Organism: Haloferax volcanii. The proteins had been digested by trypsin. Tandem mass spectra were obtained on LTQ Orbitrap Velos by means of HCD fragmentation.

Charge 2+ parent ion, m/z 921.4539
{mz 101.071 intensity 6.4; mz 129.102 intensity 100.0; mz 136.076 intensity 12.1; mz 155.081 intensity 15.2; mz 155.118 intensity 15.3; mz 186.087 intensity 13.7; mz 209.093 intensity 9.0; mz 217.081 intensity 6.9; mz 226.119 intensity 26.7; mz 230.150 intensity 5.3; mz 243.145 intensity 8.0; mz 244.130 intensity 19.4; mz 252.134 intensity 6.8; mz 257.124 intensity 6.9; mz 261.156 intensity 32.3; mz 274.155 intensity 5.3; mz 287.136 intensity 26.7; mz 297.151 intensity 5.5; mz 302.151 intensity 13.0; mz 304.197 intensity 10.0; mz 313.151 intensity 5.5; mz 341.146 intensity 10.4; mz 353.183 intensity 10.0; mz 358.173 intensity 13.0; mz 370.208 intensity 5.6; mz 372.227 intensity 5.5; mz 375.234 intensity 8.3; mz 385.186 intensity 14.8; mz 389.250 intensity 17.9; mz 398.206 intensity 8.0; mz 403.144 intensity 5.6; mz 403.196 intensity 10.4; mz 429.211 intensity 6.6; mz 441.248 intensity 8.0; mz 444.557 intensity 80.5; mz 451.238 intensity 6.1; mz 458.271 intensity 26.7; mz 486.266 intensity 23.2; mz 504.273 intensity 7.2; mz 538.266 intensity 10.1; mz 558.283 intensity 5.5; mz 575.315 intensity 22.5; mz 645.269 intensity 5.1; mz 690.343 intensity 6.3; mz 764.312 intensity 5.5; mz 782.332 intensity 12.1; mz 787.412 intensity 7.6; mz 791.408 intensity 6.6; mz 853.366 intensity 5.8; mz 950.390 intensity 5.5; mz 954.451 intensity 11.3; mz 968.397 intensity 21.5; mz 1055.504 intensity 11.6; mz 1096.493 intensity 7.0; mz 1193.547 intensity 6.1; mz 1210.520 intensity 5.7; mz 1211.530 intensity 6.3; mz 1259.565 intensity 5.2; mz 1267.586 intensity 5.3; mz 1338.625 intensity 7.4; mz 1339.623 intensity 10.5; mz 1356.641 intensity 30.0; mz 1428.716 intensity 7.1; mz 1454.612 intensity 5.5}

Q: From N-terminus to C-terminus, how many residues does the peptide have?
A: Number of residues: 17.

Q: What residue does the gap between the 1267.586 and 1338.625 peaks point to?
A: The peaks are 71.039 apart, matching alanine (A) with residue mass 71.037.

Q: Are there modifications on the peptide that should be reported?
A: Yes, namely deamidation on N14.

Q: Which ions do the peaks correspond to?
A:
| m/z | ion |
|---|---|
| 101.071 | Imm-Q |
| 129.102 | y1-H2O |
| 136.076 | Imm-Y |
| 226.119 | int. APG |
| 230.150 | b2 |
| 243.145 | y2-H2O |
| 244.130 | y2-NH3 |
| 257.124 | int. GQA |
| 261.156 | y2 |
| 287.136 | int. TGQ |
| 302.151 | int. PGF |
| 358.173 | int. N[Deamidated]KN |
| 372.227 | y3-NH3 |
| 389.250 | y3 |
| 398.206 | b4-NH3 |
| 403.144 | int. TDAN[Deamidated] |
| 403.196 | int. PGFT |
| 429.211 | int. AN[Deamidated]KN |
| 458.271 | a5 |
| 486.266 | b5 |
| 504.273 | y4 |
| 558.283 | y5-NH3 |
| 575.315 | y5 |
| 690.343 | y6 |
| 787.412 | b8 |
| 954.451 | y8 |
| 1055.504 | y9 |
| 1259.565 | y11 |
| 1267.586 | b12 |
| 1338.625 | b13 |
| 1339.623 | y12-NH3 |
| 1356.641 | y12 |

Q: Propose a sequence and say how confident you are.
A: KTGQAPGFTYTDAN[Deamidated]KNK (0.98)

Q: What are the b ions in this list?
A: b2, b5, b8, b12 and b13.

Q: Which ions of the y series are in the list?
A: y2, y3, y4, y5, y6, y8, y9, y11 and y12.

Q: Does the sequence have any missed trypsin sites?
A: The count is 2, after K1 and K15.